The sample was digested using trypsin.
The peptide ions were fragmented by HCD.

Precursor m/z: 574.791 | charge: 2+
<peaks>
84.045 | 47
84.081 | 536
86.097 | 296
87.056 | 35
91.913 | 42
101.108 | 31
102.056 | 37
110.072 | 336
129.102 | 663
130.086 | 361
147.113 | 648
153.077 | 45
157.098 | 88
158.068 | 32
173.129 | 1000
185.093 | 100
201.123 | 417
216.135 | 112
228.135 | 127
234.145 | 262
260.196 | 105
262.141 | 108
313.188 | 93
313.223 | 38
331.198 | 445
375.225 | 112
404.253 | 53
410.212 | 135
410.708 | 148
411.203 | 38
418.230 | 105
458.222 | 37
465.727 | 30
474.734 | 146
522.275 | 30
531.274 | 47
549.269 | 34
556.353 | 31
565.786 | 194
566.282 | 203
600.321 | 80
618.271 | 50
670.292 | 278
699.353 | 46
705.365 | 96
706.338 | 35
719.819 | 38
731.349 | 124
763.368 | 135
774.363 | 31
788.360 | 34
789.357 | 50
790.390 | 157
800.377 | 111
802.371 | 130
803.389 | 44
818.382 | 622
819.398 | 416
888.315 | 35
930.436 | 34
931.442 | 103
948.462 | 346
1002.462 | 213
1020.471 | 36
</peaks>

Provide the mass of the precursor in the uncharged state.
In daltons, 1147.567, from (m/z − 1.00728) × 2.

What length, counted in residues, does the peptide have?
10 residues.

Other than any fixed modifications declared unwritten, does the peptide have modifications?
Negative.

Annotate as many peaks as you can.
- y1 +K, 147.113
- y2 +S, 234.145
- y3 +P, 331.198
- y4 +S, 418.230
- y5 +M, 549.269
- y6 +R, 705.365
- y7^2+ +N, 410.212
- y8 +E, 948.462
- y8^2+, 474.734
- y9^2+ +L, 531.274
- b2 +SL, 201.123
- b6, 731.349
- b7 +S, 818.382
- b8^2+ +P, 458.222
- b9 +S, 1002.462
- y1-18, 129.102
- y1-17, 130.086
- y2-18, 216.135
- y3-18, 313.188
- y8-18, 930.436
- y8-17, 931.442
- y8-18^2+, 465.727
- y9-18^2+, 522.275
- b7-18, 800.377
- a2, 173.129
- a7, 790.390
- precursor-18^2+, 565.786
- precursor-17^2+, 566.282
- internal-SP-28, 157.098
- internal-SP, 185.093
- imm(E-18), 84.045
- imm(K-17), 84.081
- imm(L/I), 86.097
- imm(N), 87.056
- imm(K), 101.108
- imm(E), 102.056

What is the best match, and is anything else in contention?
1) SLENRMSPSK (confidence 99%)

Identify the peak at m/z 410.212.
m/z 410.212 is assigned as y7^2+, that is, the last 7 residues (NRMSPSK), charge 2+.

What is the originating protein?
AT-rich interactive domain-containing protein 1B (ARID1B, Q8NFD5), residues 1632 to 1641.

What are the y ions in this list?
y1, y2, y3, y4, y5, y6, y7, y8 and y9.